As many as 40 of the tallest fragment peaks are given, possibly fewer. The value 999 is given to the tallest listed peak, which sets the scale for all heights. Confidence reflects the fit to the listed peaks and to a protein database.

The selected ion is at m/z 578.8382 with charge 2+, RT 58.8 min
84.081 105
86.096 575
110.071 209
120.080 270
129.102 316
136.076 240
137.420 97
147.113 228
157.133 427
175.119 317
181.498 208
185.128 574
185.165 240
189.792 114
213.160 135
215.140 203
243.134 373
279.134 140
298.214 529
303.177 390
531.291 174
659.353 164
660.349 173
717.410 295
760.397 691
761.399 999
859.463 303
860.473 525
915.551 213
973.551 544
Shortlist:
1. ALLVTQLDQR (confidence 0.99)
Modifications: none | Calculated monoisotopic mass: 1155.6612 Da | Precursor mass error: +0.6 ppm | Intensity explained: 46% | Bonds covered: 7 of 9 | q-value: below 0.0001 | Organism: Toxoplasma gondii | Order not fixed by the main ion series: A1-L2, L7-D8
Matched peaks: 175.12 [y1], 303.18 [y2], 531.29 [y4], 659.35 [y5], 760.40 [y6], 859.46 [y7], 185.13 [b2], 298.21 [b3], 157.13 [a2], 185.17 [internal LV-28], 213.16 [internal LV], 86.10 [immonium L/I]

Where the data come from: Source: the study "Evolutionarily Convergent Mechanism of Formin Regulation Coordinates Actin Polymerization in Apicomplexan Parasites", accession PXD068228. The material is from Toxoplasma gondii ME49. Protein cleavage by trypsin. The peptides were measured on Orbitrap Eclipse.